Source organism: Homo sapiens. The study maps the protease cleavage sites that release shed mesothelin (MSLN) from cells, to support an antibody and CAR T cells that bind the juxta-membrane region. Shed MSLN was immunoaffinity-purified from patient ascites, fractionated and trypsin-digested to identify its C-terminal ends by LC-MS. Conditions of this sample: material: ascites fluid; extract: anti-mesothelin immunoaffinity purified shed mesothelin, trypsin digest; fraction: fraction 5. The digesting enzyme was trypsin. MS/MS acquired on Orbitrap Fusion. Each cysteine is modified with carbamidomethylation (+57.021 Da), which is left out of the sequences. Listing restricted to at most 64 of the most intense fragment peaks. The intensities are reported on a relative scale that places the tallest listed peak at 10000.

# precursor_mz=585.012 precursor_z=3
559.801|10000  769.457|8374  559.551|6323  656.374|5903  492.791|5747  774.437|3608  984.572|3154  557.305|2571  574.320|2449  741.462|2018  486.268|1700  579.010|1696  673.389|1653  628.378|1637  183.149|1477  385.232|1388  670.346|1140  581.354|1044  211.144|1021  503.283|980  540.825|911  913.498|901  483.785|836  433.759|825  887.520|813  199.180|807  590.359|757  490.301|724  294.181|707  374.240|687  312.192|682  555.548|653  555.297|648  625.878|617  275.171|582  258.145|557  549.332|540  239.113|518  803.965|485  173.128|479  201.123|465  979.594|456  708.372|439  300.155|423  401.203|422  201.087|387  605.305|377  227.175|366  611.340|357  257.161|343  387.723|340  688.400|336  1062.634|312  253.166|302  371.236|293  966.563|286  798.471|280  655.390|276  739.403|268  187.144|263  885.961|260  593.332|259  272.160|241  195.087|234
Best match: LRTDAVLPLTVAEVQK
Conf.: 99%
Other contenders: nothing close
Modified residues: none
From protein: Mesothelin (MSLN, Q13421)
Taxon: Homo sapiens
Assigned peaks:
559.801|10000 [?]  769.457|8374 [b7]  559.551|6323 [?]  656.374|5903 [b6]  492.791|5747 [y9(2+)]  774.437|3608 [y7]  984.572|3154 [y9]  557.305|2571 [b5]  574.320|2449 [y5]  741.462|2018 [a7]  486.268|1700 [b4]  579.010|1696 [p-H2O(3+)]  673.389|1653 [y6]  628.378|1637 [a6]  183.149|1477 [int(LP-CO)]  385.232|1388 [b7(2+)]  670.346|1140 [?]  581.354|1044 [b11-H2O(2+)]  211.144|1021 [int(LP)]  503.283|980 [y4]  540.825|911 [b10(2+)]  913.498|901 [?]  483.785|836 [y9-H2O(2+)]  433.759|825 [b8(2+)]  887.520|813 [y8]  199.180|807 [?]  590.359|757 [b11(2+)]  490.301|724 [b9(2+)]  294.181|707 [int(PLT-H2O)]  374.240|687 [y3]  312.192|682 [int(PLT)]  555.548|653 [?]  555.297|648 [?]  625.878|617 [b12(2+)]  275.171|582 [y2]  258.145|557 [y2-NH3]  549.332|540 [y10(2+)]  239.113|518 [?]  803.965|485 [b15(2+)]  173.128|479 [int(TV-CO)]  201.123|465 [int(TV)]  979.594|456 [b9]  708.372|439 [?]  300.155|423 [int(VAE)]  401.203|422 [int(TVAE)]  201.087|387 [int(AE)]  605.305|377 [?]  227.175|366 [?]  611.340|357 [int(PLTVAE)]  257.161|343 [y2-H2O]  387.723|340 [y7(2+)]  688.400|336 [?]  1062.634|312 [b10-H2O]  253.166|302 [b2-NH3]  371.236|293 [?]  966.563|286 [y9-H2O]  798.471|280 [?]  655.390|276 [?]  739.403|268 [?]  187.144|263 [?]  885.961|260 [?]  593.332|259 [?]  272.160|241 [int(TVA)]  195.087|234 [?]